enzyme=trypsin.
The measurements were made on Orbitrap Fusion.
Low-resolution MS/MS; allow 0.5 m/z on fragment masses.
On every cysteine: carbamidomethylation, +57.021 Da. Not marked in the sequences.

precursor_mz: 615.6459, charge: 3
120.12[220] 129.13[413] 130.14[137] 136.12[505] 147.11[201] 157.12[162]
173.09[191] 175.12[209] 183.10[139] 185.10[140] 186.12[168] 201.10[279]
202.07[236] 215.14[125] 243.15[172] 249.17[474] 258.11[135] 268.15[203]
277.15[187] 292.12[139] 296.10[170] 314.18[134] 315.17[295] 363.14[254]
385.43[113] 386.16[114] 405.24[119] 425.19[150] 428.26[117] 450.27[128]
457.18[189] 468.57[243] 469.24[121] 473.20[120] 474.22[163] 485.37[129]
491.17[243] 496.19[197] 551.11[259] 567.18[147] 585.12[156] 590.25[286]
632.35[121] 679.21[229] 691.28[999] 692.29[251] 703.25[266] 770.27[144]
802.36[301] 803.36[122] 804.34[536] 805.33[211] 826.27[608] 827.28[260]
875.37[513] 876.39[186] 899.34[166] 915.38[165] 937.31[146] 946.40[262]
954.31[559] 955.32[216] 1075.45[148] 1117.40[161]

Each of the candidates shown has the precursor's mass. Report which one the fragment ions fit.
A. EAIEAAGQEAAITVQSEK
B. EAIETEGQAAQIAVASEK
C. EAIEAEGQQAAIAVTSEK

EAIEAAGQEAAITVQSEK, listed as A. Matched b and y ions stand at 16 for A, 4 for B and 4 for C.

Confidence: high
Fragment matches: 147.11 -> y1; 363.14 -> y3; 491.17 -> y4; 590.25 -> y5; 691.28 -> y6; 804.34 -> y7; 875.37 -> y8; 946.40 -> y9; 1075.45 -> y10; 201.10 -> b2; 314.18 -> b3; 770.27 -> b8; 899.34 -> b9; 450.27 -> b9++; 129.13 -> y1-H2O; 258.11 -> y2-H2O; 473.20 -> y4-H2O; 296.10 -> b3-H2O; 496.19 -> b5-H2O; 567.18 -> b6-H2O; 474.22 -> y9++ or y4-NH3; 692.29 -> y6 M+1; 805.33 -> y7 M+1; 876.39 -> y8 M+1